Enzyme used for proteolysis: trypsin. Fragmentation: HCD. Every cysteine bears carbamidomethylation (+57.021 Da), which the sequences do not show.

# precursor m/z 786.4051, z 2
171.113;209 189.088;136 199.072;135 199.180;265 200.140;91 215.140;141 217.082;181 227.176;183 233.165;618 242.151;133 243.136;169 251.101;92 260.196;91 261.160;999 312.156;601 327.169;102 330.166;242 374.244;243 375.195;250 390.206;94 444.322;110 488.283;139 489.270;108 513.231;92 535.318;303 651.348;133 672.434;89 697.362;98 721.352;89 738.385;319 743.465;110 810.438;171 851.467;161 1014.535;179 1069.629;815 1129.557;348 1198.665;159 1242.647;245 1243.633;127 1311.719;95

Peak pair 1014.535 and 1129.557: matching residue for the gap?
Gap 115.022: aspartate (D), residue mass 115.027.

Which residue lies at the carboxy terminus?
It is lysine (K).

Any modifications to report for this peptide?
No modification to report.

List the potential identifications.
DTIIDYISYLNNK
ID confidence: 99%

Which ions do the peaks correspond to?
189.088 = a2, 199.072 = b2-H2O, 199.180 = int(II-CO), 215.140 = int(TI), 217.082 = b2, 227.176 = int(II), 261.160 = y2, 312.156 = b3-H2O, 330.166 = b3, 375.195 = y3, 488.283 = y4, 651.348 = y5, 721.352 = b6, 738.385 = y6, 851.467 = y7, 1014.535 = y8, 1129.557 = y9, 1242.647 = y10
Apparently also in the isolation window: LFLEPTQADIALLK, 2+, precursor 786.46. Ions: 260.196 = y2, 374.244 = b3, 444.322 = y4, 672.434 = y6, 743.465 = y7, 1069.629 = y10